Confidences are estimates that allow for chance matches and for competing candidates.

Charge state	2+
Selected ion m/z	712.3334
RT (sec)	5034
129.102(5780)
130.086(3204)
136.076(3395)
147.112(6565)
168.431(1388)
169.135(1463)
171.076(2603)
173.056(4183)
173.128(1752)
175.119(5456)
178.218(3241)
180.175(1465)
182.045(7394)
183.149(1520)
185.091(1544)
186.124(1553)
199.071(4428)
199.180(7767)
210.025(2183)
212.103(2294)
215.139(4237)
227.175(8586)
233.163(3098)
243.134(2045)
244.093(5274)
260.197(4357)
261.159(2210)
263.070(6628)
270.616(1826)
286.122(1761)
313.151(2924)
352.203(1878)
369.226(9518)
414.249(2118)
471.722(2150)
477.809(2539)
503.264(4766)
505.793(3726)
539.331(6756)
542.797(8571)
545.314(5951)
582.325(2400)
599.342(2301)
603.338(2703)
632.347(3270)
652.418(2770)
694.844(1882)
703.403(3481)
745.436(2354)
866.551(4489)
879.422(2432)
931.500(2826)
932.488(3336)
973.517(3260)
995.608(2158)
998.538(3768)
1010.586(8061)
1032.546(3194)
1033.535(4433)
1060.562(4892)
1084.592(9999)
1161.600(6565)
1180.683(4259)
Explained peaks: y1-18 = 129.102, y1-17 = 130.086, y1 = 147.112, b2-64 = 199.071, y2 = 260.197, b2 = 263.070, y5 = 603.338, y8 = 973.517, y9 = 1060.562, y10 = 1161.600
Top candidate: DM(ox)TSEQLDDILK
Confidence: 99%
Modified residues: oxidation on M2
Theoretical neutral mass: 1422.6548 Da
Cleavages seen: 6 of 11
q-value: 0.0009
Source protein: Sodium/potassium-transporting ATPase subunit alpha-1 (ATP1A1, P05023)
Protein positions: 672-683
Precursor neutral mass: 1422.652 Da

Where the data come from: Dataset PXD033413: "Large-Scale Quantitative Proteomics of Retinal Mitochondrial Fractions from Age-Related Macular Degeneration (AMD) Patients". Taxonomy: Homo sapiens. Sample details: material: retinal pigment epithelium, organelle-enriched fraction; clinical group: early AMD (Minnesota Grading System stage 2). Enzyme used for proteolysis: trypsin. Spectra were acquired on Orbitrap Fusion Lumos.